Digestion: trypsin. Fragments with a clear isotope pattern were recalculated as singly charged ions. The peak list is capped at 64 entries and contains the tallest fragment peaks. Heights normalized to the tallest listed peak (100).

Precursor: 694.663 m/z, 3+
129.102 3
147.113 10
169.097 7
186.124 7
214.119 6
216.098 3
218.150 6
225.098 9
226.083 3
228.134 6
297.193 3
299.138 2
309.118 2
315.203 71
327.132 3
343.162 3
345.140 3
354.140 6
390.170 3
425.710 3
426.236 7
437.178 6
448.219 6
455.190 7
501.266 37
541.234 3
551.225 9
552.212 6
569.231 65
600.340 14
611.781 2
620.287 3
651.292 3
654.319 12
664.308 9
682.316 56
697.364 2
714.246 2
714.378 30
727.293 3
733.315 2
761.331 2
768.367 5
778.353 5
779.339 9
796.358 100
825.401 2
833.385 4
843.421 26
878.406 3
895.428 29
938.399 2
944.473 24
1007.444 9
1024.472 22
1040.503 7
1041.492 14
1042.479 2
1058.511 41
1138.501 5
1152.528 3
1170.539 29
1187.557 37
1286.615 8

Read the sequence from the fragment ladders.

The 3+ precursor at m/z 694.663 corresponds to a neutral mass of 2080.967 Da.

y ladder, starting at 19.018 for water plus a proton, read from the C-terminus:
y1 147.113: +128.095 = K
y2 218.150: +71.037 = A
y3 315.203: +97.053 = P
y(n) 501.266: +186.063 = a gap (could be W, or A + D, or E + G, in either order)
y(n) 600.340: +99.074 = V
y(n) 714.378: +114.038 = N
y(n) 843.421: +129.043 = E
y(n) 944.473: +101.052 = T
y(n) 1058.511: +114.038 = N
y(n) 1187.557: +129.046 = E
y(n) 1286.615: +99.058 = V
The gap from the last y ion to the whole peptide (MH+) is 795.36, which corresponds to unidentified residues

b series, read from the N-terminus, beginning at a proton (1.007):
b2 225.098: +224.091 = a gap (could be H + S, in either order)
b3 354.140: +129.042 = E
b4 455.190: +101.050 = T
b5 569.231: +114.041 = N
b6 682.316: +113.085 = L/I
b7 796.358: +114.042 = N
b8 895.428: +99.070 = V
b9 1024.472: +129.044 = E

The steps fix [224.091 Da]ETNLNVENTENV[186.063 Da]PAK, where a mass stands for residues that they leave open. L stands for leucine or isoleucine, which have the same mass.

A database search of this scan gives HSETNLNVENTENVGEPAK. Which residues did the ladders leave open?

224.091 = HS (calculated 224.091)
186.063 = GE (calculated 186.064)
Its calculated mass is 2080.966 Da, and the precursor gives 2080.967.

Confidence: almost certain, 99%
Peak identities: 147.113 -> y1 +K | 218.150 -> y2 +A | 315.203 -> y3 +P | 501.266 -> y5 +GE | 600.340 -> y6 +V | 714.378 -> y7 +N | 843.421 -> y8 +E | 944.473 -> y9 +T | 1058.511 -> y10 +N | 1187.557 -> y11 +E | 1286.615 -> y12 +V | 225.098 -> b2 +HS | 354.140 -> b3 +E | 455.190 -> b4 +T | 569.231 -> b5 +N | 682.316 -> b6 +L | 796.358 -> b7 +N | 895.428 -> b8 +V | 448.219 -> b8^2+ | 1024.472 -> b9 +E | 620.287 -> b11^2+ +NT | 129.102 -> y1-H2O | 297.193 -> y3-H2O | 426.236 -> y4-H2O | 1040.503 -> y10-H2O | 1041.492 -> y10-NH3 | 437.178 -> b4-H2O | 551.225 -> b5-H2O | 664.308 -> b6-H2O | 778.353 -> b7-H2O | 779.339 -> b7-NH3 | 390.170 -> b7-NH3^2+ | 878.406 -> b8-NH3 | 1007.444 -> b9-NH3 | 733.315 -> b13-NH3^2+ | 541.234 -> a5 | 654.319 -> a6 | 768.367 -> a7 | 169.097 -> internal PA | 186.124 -> internal NV-CO | 214.119 -> internal NV | 216.098 -> internal TN | 228.134 -> internal NL | 327.132 -> internal ETN-H2O | 343.162 -> internal NVE | 345.140 -> internal ETN